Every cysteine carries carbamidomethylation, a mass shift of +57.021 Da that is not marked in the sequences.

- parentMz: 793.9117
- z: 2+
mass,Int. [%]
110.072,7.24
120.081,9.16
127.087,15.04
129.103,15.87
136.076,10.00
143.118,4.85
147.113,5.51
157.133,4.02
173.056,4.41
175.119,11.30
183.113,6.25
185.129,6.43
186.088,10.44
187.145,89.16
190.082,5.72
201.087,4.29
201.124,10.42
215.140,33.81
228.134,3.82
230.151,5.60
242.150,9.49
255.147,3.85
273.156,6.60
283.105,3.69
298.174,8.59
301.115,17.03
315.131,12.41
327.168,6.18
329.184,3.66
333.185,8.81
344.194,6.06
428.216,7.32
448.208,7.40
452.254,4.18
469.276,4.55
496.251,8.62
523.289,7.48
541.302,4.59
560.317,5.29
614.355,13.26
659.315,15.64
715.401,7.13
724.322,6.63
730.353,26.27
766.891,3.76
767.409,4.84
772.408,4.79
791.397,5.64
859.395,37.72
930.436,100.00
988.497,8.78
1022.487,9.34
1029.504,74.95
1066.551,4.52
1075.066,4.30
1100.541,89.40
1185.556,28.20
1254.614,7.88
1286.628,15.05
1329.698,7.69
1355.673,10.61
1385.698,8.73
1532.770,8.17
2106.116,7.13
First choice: TLTK(carb)AVAEAYYASR
Estimated confidence: 90%
Runners-up: none close
Modified residues: carbamylation on K4
Precursor mass error: -0.7 ppm
Intensity explained: 62%
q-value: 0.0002
From protein: Glycine--tRNA ligase alpha subunit (glyQ, A0A144S3Z5)
Position in protein: 278-291
Protein's organism: Enterobacter cloacae
Neutral mass: 1585.809 Da
Order not fixed by the main ion series: T1-L2, T3-K4, A12-S13
Fragment matches: immonium Y = 136.076; y1 = 175.119; a2 = 187.145; int. AE = 201.087; b2 = 215.140; int. AVA = 242.150; int. TK(carb)-H2O = 255.147; int. TK(carb) = 273.156; b3-H2O = 298.174; y3 = 333.185; int. TK(carb)A = 344.194; b4-H2O = 469.276; y4 = 496.251; b5-NH3 = 541.302; y5 = 659.315; y6 = 730.353; y7 = 859.395; y8 = 930.436; y9 = 1029.504; y10 = 1100.541; y12-NH3 = 1355.673

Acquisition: Organism: Enterobacter cloacae. Experimental condition: strain: ATCC 23355; material: cell lysate; extract: streptavidin enrichment of click-labelled proteins. Proteins were digested with trypsin. The spectra were recorded on Q Exactive Plus. Where isotope peaks gave a fragment's charge, it was converted to its singly charged m/z.